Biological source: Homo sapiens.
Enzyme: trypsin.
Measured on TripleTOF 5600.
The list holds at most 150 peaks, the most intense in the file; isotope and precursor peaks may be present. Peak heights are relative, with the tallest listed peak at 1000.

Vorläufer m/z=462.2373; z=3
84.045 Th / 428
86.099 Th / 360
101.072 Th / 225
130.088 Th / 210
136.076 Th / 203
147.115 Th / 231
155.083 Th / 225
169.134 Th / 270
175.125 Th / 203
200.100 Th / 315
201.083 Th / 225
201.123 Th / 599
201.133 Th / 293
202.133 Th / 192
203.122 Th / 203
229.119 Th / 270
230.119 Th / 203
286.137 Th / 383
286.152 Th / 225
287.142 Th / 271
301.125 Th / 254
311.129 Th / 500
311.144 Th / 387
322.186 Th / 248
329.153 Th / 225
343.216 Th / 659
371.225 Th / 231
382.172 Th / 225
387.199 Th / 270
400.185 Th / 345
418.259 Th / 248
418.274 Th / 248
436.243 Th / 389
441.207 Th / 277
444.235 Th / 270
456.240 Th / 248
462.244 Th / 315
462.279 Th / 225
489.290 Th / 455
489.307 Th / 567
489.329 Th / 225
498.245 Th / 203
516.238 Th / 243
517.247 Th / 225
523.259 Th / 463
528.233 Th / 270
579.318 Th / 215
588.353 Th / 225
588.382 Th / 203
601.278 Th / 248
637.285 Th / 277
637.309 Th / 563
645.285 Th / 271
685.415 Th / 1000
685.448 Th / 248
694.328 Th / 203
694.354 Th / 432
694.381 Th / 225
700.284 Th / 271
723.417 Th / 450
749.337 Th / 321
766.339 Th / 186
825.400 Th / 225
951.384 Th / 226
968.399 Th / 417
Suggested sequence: EAQAQGDPVASAIK [confident]
Modified residues: none; Theoretical neutral mass: 1383.6994 Da; Intensity explained: 34%; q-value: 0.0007; Protein's organism: Homo sapiens; Neutral mass: 1383.690 Da
What each peak is: E-18 immonium (84.045), L/I immonium (86.099), Q immonium (101.072), y1-17 (130.088), y1 (147.115), b2 (201.083), y4-17^2 (201.123), b3-18 (311.129), y7^2 (343.216), b4-18 (382.172), b4 (400.185), y4 (418.259), prec-18^3 (456.240), y5 (489.307), b5 (528.233), y6 (588.382), y7 (685.415), b7 (700.284)